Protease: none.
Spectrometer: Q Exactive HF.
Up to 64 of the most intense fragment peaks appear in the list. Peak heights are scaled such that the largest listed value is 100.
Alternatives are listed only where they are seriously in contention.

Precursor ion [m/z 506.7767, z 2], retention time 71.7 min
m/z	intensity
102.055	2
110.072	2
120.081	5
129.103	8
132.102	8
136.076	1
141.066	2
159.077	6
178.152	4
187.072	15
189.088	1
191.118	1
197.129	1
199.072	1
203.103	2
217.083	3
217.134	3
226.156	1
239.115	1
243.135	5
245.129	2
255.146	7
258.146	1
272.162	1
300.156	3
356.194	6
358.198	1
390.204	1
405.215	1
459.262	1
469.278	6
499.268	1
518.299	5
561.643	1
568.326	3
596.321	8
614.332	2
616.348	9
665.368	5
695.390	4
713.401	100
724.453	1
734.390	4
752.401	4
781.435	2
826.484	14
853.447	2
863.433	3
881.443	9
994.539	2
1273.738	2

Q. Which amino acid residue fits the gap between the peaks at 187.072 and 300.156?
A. With a residue mass of 113.084, leucine or isoleucine (L/I) matches the gap of 113.084.

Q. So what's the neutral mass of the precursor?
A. 1011.539 Da = 2 × (m/z − 1.00728).

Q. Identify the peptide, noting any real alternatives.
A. {"GELPFLTHV": 0.99}

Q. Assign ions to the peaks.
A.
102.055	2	imm. E
110.072	2	imm. H
120.081	5	imm. F
129.103	8	?
132.102	8	?
136.076	1	?
141.066	2	?
159.077	6	a2
178.152	4	?
187.072	15	b2
189.088	1	?
191.118	1	?
197.129	1	?
199.072	1	?
203.103	2	?
217.083	3	?
217.134	3	PF-CO internal
226.156	1	?
239.115	1	TH internal
243.135	5	EL internal
245.129	2	PF internal
255.146	7	y2
258.146	1	?
272.162	1	a3
300.156	3	b3
356.194	6	y3
358.198	1	?
390.204	1	?
405.215	1	?
459.262	1	PFLT internal
469.278	6	y4
499.268	1	FLTH internal
518.299	5	?
561.643	1	?
568.326	3	?
596.321	8	PFLTH internal
614.332	2	?
616.348	9	y5
665.368	5	?
695.390	4	y6-H2O
713.401	100	y6
724.453	1	?
734.390	4	?
752.401	4	?
781.435	2	?
826.484	14	y7
853.447	2	?
863.433	3	?
881.443	9	?
994.539	2	?
1273.738	2	?